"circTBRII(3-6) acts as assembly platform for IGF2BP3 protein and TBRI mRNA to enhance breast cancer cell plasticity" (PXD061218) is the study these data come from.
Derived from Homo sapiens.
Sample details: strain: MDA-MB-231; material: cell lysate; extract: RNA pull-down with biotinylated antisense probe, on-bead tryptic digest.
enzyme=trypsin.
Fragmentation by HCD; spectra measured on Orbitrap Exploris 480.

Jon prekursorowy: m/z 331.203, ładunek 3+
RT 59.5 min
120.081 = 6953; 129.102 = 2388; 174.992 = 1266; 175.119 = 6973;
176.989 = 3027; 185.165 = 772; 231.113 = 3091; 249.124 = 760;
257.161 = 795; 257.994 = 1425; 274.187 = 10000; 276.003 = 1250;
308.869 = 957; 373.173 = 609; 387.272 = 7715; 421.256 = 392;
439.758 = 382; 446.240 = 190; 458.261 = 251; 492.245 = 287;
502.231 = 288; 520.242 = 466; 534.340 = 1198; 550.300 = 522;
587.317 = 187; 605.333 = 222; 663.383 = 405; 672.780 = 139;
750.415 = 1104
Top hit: LKSEFLVR
Posterior probability: 99%
Mods: none | Chemical formula: C46H78N12O12 | Monoisotopic mass: 990.5862 Da | Backbone bonds with an ion: 7 of 7 | Measured neutral mass: 990.587 Da | Termini: one end was not made by the enzyme | Residues the ladder does not order: none
Fragment matches: 120.081 (immonium F) | 175.119 (y1) | 257.161 (y2-17) | 274.187 (y2) | 387.272 (y3) | 439.758 (y7(2+)) | 458.261 (b4) | 492.245 (internal-KSEF) | 534.340 (y4) | 587.317 (b5-18) | 605.333 (b5) | 663.383 (y5) | 750.415 (y6)